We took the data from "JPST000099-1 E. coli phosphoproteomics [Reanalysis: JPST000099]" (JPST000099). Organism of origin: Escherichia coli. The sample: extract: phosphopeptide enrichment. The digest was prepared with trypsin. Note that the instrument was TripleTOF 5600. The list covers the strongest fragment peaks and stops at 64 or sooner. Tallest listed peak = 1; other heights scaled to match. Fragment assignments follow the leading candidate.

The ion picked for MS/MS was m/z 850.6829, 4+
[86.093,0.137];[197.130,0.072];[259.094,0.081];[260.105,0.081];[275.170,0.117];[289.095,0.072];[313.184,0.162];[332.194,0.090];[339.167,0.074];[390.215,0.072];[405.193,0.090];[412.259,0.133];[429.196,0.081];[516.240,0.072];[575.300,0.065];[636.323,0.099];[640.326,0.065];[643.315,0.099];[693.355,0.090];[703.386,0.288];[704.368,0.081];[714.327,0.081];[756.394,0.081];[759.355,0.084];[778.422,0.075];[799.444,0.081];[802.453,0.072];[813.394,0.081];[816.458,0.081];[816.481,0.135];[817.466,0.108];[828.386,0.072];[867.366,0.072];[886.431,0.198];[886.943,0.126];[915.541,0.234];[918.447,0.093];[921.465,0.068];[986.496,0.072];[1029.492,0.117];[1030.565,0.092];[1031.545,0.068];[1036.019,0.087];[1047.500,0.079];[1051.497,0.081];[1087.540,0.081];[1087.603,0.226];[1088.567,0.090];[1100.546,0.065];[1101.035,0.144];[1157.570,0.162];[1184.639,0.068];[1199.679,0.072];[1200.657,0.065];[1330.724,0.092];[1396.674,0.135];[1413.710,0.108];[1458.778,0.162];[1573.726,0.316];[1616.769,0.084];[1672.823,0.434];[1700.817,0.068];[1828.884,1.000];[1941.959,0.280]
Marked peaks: 275.170 -> y3, 636.323 -> y6, 778.422 -> y8, 1029.492 -> y10, 1157.570 -> y12, 643.315 -> y13^2+, 1413.710 -> y14, 1573.726 -> y15, 886.431 -> y17^2+, 1828.884 -> y18, 1941.959 -> y19, 1036.019 -> y20^2+, 1100.546 -> y21^2+, 313.184 -> b3, 412.259 -> b4, 703.386 -> b6, 816.458 -> b7, 915.541 -> b8, 1030.565 -> b9, 1200.657 -> b11, 1396.674 -> y14-NH3, 828.386 -> y16-NH3^2+, 799.444 -> b7-NH3, 259.094 -> EE internal, 260.105 -> VC[+57.0215] internal, 289.095 -> C[+57.0215]Q internal, 429.196 -> GLEE internal
Possible sequences:
  IAQVQYLVDGLEEIGVVC[+57.0215]QQAGGH[+57.0215]AAFVDAGK, 60%
  IAQVQYLVDGLEEIGVVC[+57.0215]QQAGGHAAFVD[+57.0215]AGK, 10%